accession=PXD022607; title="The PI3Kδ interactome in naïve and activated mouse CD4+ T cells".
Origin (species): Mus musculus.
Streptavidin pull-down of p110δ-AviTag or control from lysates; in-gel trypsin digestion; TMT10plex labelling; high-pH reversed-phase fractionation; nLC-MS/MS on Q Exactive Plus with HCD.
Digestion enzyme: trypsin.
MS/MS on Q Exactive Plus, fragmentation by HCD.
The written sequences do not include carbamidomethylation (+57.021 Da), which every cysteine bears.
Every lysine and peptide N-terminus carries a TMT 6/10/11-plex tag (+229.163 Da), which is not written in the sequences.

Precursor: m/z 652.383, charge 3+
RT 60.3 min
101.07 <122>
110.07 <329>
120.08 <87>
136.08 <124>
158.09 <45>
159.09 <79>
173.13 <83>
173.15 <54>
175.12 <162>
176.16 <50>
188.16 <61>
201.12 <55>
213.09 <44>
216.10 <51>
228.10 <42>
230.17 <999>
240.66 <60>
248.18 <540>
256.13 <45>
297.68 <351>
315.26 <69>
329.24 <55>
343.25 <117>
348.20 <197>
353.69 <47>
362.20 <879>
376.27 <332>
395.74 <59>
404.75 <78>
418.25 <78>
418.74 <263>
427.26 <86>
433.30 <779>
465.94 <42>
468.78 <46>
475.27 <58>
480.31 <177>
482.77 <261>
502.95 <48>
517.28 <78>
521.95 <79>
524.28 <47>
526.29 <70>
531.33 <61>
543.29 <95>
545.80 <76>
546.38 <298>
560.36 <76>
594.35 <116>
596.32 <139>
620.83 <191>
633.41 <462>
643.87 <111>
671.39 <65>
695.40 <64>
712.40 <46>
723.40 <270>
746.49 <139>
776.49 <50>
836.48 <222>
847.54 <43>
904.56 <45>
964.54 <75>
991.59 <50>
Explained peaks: 376.27 y1; 433.30 y2; 546.38 y3; 633.41 y4; 746.49 y5; 847.54 y6; 904.56 y7; 991.59 y8; 343.25 b1; 480.31 b2; 240.66 b2++; 594.35 b3; 297.68 b3++; 723.40 b4; 362.20 b4++; 836.48 b5; 418.74 b5++; 964.54 b6; 482.77 b6++; 526.29 b7++; 353.69 b4-NH3++; 517.28 b7-H2O++; 545.80 b8-H2O++; 596.32 b9-H2O++; 315.26 a1; 695.40 a4; 173.13 int. LS-CO; 201.12 int. LS; 216.10 int. QS; 101.07 Imm-Q; 110.07 Imm-H; 230.17 tag ion
First choice: LHNELQSGTLSLGK, probability 99%
Formula: C80[13C]8H149N21[15N]2O26
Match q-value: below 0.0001
From protein: RRP12-like protein (Rrp12, Q6P5B0)
Residues: 58-71
Taxon: Mus musculus
Measured neutral mass: 1954.127 Da
Stretches of unproven order: none